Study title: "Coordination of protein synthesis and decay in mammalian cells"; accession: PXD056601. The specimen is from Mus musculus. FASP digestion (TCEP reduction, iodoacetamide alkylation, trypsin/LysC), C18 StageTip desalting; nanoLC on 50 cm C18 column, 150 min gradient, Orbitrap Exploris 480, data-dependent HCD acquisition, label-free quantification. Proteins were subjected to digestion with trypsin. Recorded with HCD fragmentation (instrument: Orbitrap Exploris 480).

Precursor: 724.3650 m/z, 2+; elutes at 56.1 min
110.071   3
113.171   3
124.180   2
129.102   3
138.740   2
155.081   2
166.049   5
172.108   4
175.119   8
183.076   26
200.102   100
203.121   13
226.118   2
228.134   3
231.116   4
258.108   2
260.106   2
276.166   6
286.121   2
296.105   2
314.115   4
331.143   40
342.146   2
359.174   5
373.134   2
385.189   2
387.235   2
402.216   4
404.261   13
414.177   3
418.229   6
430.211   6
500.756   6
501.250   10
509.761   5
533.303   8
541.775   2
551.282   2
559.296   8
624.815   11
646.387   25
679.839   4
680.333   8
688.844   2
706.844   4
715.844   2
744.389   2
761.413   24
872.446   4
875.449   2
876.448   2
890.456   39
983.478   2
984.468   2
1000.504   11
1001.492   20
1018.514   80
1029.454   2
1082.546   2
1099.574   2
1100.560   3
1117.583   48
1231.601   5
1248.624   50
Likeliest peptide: AQMVQEDLEKTR
ID confidence: 0.99
Lower-ranked matches: nothing close
Calculated mass: 1446.7137 Da; Mass error: +1.2 ppm; Cleavages seen: 11 of 11; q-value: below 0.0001; Protein match: Moesin (Msn, P26041); Taxon: Mus musculus; Order not shown by the fragments: none
Peak identities:
110.071   3 <?>
113.171   3 <?>
124.180   2 <?>
129.102   3 <?>
138.740   2 <?>
155.081   2 <?>
166.049   5 <?>
172.108   4 <a2>
175.119   8 <y1>
183.076   26 <b2-NH3>
200.102   100 <b2>
203.121   13 <int. MV-CO>
226.118   2 <?>
228.134   3 <int. VQ>
231.116   4 <int. MV>
258.108   2 <int. QE>
260.106   2 <int. QM>
276.166   6 <y2>
286.121   2 <?>
296.105   2 <?>
314.115   4 <b3-NH3>
331.143   40 <b3>
342.146   2 <?>
359.174   5 <int. QMV>
373.134   2 <int. QED>
385.189   2 <?>
387.235   2 <y3-NH3>
402.216   4 <a4>
404.261   13 <y3>
414.177   3 <?>
418.229   6 <?>
430.211   6 <b4>
500.756   6 <y8-H2O 2+>
501.250   10 <y8-NH3 2+>
509.761   5 <y8 2+>
533.303   8 <y4>
541.775   2 <?>
551.282   2 <?>
559.296   8 <y9 2+>
624.815   11 <y10 2+>
646.387   25 <y5>
679.839   4 <y11-H2O 2+>
680.333   8 <y11-NH3 2+>
688.844   2 <y11 2+>
706.844   4 <?>
715.844   2 <parent-NH3 2+>
744.389   2 <y6-NH3>
761.413   24 <y6>
872.446   4 <y7-H2O>
875.449   2 <?>
876.448   2 <?>
890.456   39 <y7>
983.478   2 <?>
984.468   2 <?>
1000.504   11 <y8-H2O>
1001.492   20 <y8-NH3>
1018.514   80 <y8>
1029.454   2 <?>
1082.546   2 <?>
1099.574   2 <y9-H2O>
1100.560   3 <y9-NH3>
1117.583   48 <y9>
1231.601   5 <y10-NH3>
1248.624   50 <y10>